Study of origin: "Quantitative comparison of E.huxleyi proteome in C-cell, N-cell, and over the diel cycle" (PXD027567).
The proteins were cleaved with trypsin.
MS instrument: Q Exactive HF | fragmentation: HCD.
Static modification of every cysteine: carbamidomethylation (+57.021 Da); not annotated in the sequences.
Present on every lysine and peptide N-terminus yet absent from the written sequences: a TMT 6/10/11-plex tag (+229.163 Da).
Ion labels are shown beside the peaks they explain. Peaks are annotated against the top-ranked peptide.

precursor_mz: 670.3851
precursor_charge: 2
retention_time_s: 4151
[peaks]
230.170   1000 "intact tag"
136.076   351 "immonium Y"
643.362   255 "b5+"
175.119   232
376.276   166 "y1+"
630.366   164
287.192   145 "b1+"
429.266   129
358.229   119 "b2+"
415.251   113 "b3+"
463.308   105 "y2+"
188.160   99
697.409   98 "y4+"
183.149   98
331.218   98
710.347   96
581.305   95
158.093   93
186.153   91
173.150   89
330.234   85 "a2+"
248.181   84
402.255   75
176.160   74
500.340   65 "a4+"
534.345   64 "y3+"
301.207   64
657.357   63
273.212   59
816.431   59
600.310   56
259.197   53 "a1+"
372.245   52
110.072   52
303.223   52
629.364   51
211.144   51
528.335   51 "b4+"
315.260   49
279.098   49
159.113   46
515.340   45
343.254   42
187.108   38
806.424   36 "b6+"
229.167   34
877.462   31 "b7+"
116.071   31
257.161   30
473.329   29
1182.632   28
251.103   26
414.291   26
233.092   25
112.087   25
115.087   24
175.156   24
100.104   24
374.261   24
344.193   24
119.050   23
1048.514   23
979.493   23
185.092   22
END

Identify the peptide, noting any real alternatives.
GAGLDYASK (firm, 99%)
Probable second peptide in the scan: TALDEGYSVR (2+, m/z 670.36): y1+ 175.119, b2+ 402.255, b3+ 515.340, y5+ 581.305, b4+ 630.366, y6+ 710.347, b6+ 816.431, b7+ 979.493